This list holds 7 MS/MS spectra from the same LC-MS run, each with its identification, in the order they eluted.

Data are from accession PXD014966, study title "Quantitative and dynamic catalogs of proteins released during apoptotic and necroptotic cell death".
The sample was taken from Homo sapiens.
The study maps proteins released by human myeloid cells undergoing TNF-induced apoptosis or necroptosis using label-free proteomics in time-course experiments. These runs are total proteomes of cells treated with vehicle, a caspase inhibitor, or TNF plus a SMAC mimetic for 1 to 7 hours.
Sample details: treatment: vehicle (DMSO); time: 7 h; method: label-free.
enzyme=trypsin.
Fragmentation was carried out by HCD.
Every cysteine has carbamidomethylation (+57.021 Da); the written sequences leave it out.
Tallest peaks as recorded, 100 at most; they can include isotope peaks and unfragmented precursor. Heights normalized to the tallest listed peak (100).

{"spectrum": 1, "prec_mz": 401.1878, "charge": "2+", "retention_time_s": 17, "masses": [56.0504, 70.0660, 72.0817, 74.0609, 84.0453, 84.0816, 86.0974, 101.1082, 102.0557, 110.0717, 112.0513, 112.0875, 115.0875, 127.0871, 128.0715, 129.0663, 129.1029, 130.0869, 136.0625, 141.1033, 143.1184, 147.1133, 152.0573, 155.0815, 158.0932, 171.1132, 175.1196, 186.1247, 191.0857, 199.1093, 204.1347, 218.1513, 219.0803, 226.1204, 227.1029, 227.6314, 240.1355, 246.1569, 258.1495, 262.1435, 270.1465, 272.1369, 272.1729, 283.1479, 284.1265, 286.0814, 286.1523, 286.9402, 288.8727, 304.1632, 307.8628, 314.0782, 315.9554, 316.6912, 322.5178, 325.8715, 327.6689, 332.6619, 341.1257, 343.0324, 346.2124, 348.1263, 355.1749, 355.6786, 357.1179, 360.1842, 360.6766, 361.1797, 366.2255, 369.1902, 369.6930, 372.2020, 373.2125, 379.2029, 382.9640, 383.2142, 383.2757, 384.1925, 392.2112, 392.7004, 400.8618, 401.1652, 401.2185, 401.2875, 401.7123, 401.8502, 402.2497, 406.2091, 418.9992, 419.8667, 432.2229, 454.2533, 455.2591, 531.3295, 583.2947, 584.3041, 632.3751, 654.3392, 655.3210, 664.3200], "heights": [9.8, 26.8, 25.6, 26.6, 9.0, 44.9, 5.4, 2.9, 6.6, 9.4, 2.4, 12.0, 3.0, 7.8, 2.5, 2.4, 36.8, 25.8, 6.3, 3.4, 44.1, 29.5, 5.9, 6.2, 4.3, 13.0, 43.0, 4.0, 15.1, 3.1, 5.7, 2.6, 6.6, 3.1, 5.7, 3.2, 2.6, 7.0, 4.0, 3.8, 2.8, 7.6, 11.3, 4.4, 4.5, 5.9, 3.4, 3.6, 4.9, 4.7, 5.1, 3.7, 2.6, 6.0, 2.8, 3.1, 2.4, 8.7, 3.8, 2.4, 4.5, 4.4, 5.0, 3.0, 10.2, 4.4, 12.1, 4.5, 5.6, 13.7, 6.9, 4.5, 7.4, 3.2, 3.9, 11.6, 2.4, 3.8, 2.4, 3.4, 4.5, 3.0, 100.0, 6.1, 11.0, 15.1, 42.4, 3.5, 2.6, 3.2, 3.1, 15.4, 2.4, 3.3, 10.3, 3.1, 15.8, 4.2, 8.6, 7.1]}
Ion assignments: y1 175.12; y2 246.16; y3 383.21; y4 454.25; y4 2+ 227.63; y5 583.29; y6 654.34; y6 2+ 327.67; b2 219.08; b3 348.13; y1-NH3 158.09; y5-H2O 2+ 283.15; b2-CH4SO 155.08; b3-CH4SO 284.13; a2 191.09; parent-CH4SO 2+ 369.19; immonium E-H2O 84.05; immonium E 102.06; immonium H 110.07; immonium R-NH3 112.09; parent-CH4SO 2+ isotope 369.69; y4 isotope 455.26
Plausible peptides:
- M[Oxidation]AEAHAR: 99%
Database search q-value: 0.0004; Protein's organism: Homo sapiens; Order taken from the database: none

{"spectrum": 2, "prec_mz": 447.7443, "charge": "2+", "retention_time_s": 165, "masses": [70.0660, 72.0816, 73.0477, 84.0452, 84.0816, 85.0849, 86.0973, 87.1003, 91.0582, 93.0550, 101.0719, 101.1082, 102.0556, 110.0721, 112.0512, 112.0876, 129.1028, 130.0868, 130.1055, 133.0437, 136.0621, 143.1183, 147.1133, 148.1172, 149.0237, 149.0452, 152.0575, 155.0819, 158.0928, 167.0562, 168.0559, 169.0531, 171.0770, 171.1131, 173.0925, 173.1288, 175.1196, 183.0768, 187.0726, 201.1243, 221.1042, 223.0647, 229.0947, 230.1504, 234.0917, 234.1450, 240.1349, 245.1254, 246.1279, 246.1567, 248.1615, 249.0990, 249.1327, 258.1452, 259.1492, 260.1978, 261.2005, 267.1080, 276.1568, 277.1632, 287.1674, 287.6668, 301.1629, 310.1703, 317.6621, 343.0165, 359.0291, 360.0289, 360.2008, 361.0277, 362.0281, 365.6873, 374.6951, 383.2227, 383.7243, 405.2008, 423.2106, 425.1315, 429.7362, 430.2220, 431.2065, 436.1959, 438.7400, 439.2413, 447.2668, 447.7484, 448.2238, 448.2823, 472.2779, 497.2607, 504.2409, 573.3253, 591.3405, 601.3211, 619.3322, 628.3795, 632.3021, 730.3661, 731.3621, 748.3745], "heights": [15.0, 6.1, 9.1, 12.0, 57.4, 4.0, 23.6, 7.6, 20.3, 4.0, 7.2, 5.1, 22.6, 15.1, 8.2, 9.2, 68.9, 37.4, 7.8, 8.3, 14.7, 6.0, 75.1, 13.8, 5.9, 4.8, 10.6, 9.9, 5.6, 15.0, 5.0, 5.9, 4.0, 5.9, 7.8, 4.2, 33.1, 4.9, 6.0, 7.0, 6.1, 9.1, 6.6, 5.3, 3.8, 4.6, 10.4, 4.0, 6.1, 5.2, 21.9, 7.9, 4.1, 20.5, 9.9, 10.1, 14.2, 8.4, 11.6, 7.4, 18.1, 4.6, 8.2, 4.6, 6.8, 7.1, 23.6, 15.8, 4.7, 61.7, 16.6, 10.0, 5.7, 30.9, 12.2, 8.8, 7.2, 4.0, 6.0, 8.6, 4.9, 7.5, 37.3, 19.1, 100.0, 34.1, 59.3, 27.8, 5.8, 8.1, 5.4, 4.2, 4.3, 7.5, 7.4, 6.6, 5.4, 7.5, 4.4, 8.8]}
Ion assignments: y1 147.11; y2 276.16; y4 472.28; y5 628.38; y6 2+ 383.22; b2 267.11; b3 423.21; b5 619.33; b5 2+ 310.17; b6 748.37; b6 2+ 374.70; y1-H2O 129.10; y1-NH3 130.09; y2-H2O 258.15; b2-H2O 249.10; b3-H2O 405.20; b5-H2O 601.32; b5-H2O 2+ 301.16; b6-H2O 730.37; b6-H2O 2+ 365.69; a1 102.06; a5 591.34; parent-H2O 2+ 438.74; immonium P 70.07; immonium V 72.08; immonium E-H2O 84.05; immonium K-NH3 84.08; immonium K 101.11; immonium H 110.07; immonium R-NH3 112.09; immonium K-NH3 isotope 85.08; y1-H2O isotope 130.11; y1 isotope 148.12; y6 2+ isotope 383.72; parent-H2O 2+ isotope 439.24
Plausible peptides:
- EHRPVEK: 98%
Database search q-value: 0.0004; Protein's organism: Homo sapiens; Order taken from the database: P4-V5

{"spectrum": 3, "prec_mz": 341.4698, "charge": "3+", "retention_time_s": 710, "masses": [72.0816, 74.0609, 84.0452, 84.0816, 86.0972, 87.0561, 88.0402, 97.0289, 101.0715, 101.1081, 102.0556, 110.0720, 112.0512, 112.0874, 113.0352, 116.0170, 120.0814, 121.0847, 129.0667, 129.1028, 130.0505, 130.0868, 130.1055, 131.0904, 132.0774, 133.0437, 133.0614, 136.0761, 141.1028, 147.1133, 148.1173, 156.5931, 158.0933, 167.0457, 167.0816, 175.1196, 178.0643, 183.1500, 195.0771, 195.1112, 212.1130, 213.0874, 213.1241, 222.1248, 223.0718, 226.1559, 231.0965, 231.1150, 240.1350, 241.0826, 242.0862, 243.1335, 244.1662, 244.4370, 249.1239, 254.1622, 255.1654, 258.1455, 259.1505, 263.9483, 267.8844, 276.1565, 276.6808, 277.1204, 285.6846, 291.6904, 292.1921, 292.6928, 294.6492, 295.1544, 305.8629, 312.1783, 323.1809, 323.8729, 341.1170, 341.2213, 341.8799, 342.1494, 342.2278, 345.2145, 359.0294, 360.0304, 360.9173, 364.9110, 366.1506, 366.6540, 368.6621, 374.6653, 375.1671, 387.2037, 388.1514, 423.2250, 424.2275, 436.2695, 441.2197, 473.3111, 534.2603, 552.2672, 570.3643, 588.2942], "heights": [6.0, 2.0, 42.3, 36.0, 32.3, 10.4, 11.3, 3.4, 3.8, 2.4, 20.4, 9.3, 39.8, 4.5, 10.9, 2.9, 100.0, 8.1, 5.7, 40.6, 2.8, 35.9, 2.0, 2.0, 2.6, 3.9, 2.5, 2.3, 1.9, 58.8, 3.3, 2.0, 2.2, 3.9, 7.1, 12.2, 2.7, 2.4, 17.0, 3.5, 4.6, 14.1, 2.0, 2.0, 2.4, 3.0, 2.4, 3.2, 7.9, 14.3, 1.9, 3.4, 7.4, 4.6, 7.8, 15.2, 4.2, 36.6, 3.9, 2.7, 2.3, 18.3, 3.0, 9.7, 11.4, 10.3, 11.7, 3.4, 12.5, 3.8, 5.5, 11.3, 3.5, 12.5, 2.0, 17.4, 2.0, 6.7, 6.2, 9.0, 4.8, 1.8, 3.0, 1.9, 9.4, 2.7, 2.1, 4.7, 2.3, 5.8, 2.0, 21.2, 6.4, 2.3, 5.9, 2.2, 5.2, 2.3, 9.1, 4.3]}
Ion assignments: y1 175.12; y2 312.18; y2 2+ 156.59; y3 441.22; y4 588.29; y4 2+ 294.65; y5 2+ 374.67; y1-NH3 158.09; y5-NH3 2+ 366.15; a1 87.06; immonium E-H2O 84.05; immonium E 102.06; immonium H 110.07; immonium R-NH3 112.09; immonium F 120.08; immonium C(cam) 133.04; immonium F isotope 121.08; y5-NH3 2+ isotope 366.65; y5 2+ isotope 375.17
Plausible peptides:
- NCCFEHR: 95%
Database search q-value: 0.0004; Protein's organism: Homo sapiens; Order taken from the database: N1-C2

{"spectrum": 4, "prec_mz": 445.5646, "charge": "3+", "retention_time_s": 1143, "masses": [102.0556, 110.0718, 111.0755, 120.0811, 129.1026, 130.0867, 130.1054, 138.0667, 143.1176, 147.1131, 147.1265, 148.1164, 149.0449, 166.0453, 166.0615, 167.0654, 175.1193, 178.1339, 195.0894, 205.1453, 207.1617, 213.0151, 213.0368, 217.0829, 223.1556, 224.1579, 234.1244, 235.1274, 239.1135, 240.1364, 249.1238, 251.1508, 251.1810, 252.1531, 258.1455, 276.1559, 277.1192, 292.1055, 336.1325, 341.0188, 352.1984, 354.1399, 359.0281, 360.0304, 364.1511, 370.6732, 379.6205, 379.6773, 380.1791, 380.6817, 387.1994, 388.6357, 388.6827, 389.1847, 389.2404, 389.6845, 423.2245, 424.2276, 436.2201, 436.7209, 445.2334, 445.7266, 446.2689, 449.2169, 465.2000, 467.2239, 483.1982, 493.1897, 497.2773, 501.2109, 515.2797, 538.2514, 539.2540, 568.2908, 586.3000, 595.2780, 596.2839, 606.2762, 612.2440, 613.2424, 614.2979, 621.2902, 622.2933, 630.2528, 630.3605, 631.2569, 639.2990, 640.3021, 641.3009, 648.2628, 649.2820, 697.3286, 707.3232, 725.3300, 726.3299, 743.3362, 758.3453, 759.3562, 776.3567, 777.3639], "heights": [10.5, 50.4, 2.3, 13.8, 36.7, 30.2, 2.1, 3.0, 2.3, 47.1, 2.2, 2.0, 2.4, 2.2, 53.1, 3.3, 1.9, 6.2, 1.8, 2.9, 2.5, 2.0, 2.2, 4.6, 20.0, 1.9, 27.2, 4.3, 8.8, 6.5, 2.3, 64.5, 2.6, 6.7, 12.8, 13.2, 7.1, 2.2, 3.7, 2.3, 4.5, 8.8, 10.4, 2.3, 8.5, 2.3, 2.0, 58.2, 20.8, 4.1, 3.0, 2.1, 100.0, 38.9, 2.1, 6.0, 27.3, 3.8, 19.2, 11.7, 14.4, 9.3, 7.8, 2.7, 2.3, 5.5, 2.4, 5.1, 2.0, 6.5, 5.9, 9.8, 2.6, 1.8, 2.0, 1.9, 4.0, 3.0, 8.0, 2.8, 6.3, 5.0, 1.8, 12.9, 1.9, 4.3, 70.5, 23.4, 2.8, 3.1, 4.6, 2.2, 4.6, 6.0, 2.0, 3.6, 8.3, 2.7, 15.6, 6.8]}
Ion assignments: y1 147.11; y2 276.16; y5 606.28; y6 707.32; b5 515.28; b5 2+ 258.15; y1-H2O 129.10; y1-NH3 130.09; y11-NH3 2+ 595.28; b5-H2O 497.28; immonium E 102.06; y1-H2O isotope 130.11; y1 isotope 148.12
Plausible peptides:
- KSEGLITSENEK: 90%
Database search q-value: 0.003; Protein's organism: Homo sapiens; Order taken from the database: K1-L5, S8-N10
Looks chimeric with: IHTDFEK (2+), giving b2 251.15; b3 352.20; y3 423.22; b4 467.22; y4 538.25; b5 614.30; y5 639.30; b6 743.34; y6 776.36

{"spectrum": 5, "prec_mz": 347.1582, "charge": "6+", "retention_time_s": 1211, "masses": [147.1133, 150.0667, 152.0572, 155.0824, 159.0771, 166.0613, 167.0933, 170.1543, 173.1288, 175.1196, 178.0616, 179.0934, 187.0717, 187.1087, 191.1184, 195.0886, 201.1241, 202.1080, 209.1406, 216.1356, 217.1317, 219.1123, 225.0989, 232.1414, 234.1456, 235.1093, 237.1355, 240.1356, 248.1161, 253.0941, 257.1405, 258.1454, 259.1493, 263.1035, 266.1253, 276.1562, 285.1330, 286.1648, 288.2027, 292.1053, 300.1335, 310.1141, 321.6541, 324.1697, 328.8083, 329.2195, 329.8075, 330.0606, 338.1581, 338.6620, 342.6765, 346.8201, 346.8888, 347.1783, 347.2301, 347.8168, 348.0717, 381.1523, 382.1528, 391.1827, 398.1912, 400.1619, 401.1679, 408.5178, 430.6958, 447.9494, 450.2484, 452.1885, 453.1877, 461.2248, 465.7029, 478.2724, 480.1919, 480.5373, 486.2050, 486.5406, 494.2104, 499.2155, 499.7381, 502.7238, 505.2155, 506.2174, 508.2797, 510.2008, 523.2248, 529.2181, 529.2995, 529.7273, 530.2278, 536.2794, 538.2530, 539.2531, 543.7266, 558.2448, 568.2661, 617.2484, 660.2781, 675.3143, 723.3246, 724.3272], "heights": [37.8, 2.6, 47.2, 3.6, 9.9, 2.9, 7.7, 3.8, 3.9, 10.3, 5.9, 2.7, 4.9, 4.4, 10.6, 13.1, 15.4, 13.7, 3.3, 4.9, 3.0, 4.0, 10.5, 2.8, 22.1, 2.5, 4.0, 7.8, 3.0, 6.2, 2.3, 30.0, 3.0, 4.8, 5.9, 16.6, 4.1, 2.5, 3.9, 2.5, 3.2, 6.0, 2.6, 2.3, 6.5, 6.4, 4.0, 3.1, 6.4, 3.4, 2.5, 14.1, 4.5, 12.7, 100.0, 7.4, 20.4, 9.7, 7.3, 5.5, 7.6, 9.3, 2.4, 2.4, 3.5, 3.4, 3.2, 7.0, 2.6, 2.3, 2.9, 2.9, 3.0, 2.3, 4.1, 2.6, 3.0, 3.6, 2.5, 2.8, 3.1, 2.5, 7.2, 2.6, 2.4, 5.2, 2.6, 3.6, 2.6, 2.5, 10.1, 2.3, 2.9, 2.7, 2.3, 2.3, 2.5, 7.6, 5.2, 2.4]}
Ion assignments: y1 147.11; y2 276.16; y3 391.18; y4 538.25; y5 675.31; y5 2+ 338.16; y8 2+ 499.74; y9 2+ 568.27; b2 219.11; b6 2+ 300.13; y2-H2O 258.15; a2 191.12; int. AGH 266.13; int. GHD 310.11; int. SHV 324.17; int. AGHD 381.15; int. HFD 400.16; int. HSHV 461.22; y2-H2O isotope 259.15; y5 2+ isotope 338.66; int. HFD isotope 401.17; y4 isotope 539.25
Plausible peptides:
- FAAGHDAEGSHSHVHFDEK: 99%
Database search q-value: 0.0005; Protein's organism: Homo sapiens; Order taken from the database: F1-A2, A3-D6, A7-S10, S12-V14

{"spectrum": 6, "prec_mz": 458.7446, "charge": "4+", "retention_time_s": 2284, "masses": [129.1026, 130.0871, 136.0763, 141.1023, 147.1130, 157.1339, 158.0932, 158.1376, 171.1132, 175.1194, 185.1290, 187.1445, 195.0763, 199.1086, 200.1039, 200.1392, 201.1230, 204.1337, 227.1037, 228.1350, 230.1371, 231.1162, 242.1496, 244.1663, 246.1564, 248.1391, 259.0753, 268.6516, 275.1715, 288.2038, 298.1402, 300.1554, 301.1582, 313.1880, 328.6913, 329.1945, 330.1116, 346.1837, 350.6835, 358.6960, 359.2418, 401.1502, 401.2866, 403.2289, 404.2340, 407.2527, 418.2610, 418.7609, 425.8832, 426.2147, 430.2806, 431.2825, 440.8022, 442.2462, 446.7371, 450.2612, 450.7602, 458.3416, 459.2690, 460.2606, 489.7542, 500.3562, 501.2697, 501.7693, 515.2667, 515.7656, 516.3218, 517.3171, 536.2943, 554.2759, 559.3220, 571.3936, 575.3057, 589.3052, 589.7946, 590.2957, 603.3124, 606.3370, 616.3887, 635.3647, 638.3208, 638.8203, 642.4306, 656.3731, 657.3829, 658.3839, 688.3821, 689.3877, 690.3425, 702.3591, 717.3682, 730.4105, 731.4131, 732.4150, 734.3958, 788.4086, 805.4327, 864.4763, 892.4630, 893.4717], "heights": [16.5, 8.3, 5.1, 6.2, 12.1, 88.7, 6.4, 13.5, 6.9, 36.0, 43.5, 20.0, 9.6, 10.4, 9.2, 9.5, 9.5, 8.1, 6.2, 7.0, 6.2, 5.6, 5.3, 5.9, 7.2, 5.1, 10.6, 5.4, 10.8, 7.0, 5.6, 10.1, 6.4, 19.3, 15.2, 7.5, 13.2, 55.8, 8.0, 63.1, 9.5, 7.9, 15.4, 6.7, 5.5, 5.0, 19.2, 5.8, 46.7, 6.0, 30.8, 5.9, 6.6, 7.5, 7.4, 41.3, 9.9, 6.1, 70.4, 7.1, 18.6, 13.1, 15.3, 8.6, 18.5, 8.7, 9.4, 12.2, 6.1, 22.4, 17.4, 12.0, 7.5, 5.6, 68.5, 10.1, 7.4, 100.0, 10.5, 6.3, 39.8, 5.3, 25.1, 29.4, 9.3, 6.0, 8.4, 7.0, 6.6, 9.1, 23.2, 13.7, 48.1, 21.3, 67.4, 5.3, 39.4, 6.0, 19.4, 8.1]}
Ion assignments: y1 175.12; y2 246.16; y3 359.24; y4 430.28; y5 559.32; y6 656.37; y6 2+ 328.69; b3 407.25; b4 536.29; b4 2+ 268.65; b5 635.36; b7 892.46; b7 2+ 446.74; b8 2+ 515.27; y1-NH3 158.09; a7 864.48; y6 2+ isotope 329.19; y4 isotope 431.28; b8 2+ isotope 515.77; b7 isotope 893.47
Plausible peptides:
- LRHEVQEHFPEALAR: 90%
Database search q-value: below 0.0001; Protein's organism: Homo sapiens; Order taken from the database: L1-H3, Q6-E7

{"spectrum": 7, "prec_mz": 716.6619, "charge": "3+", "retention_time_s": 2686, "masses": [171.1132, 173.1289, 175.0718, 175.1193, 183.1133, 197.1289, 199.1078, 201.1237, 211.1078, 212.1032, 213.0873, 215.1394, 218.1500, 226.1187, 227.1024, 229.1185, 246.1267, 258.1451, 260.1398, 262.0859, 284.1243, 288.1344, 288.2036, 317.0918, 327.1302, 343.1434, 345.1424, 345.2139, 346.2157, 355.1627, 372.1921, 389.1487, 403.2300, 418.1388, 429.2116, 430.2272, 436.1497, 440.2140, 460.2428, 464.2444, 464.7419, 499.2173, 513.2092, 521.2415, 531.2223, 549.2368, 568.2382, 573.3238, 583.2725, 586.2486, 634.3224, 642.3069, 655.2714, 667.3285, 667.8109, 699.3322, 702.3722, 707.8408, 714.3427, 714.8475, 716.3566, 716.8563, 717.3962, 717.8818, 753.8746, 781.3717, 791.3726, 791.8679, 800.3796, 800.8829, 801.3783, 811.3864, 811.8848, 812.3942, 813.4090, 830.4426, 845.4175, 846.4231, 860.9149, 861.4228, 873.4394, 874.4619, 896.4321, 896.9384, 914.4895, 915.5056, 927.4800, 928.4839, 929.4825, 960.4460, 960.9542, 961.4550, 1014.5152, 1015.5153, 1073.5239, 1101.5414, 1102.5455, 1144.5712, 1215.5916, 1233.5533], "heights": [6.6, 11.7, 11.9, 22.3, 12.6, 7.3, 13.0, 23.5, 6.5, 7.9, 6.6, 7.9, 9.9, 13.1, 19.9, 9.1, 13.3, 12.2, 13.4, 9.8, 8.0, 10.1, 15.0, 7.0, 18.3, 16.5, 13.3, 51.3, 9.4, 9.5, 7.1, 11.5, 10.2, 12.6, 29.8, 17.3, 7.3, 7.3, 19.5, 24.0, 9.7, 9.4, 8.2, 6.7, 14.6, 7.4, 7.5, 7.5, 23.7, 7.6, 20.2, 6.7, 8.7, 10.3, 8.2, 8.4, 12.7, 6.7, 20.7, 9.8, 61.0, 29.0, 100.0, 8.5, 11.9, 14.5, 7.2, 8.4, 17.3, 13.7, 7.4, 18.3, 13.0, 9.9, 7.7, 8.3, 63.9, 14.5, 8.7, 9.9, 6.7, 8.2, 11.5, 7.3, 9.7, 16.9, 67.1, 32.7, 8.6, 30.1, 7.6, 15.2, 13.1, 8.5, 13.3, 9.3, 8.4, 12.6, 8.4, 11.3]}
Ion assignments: y3 345.21; y4 460.24; y5 573.32; y6 702.37; y8 927.48; y8 2+ 464.24; y9 1014.52; y10 1101.54; y11 1215.59; y15 2+ 800.38; b2 175.07; b4 436.15; b5 549.24; y7-NH3 813.41; y15-H2O 2+ 791.37; y15-NH3 2+ 791.87; b3-H2O 317.09; b4-H2O 418.14; b5-H2O 531.22; a5 521.24; int. PEG 284.12; int. PQE 355.16; int. PEGTN 499.22; int. PQEID 583.27; int. PEGTNS 586.25; y3 isotope 346.22; y8 2+ isotope 464.74; y15 2+ isotope 800.88; y15 2+ 2nd isotope 801.38; y8 isotope 928.48; y8 2nd isotope 929.48; y9 isotope 1015.52; y10 isotope 1102.55
Plausible peptides:
- SSCTLPEGTNSSPQEIDPTK: 99%
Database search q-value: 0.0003; Protein's organism: Homo sapiens; Order taken from the database: C3-T4, P6-T9, P13-Q14, P18-K20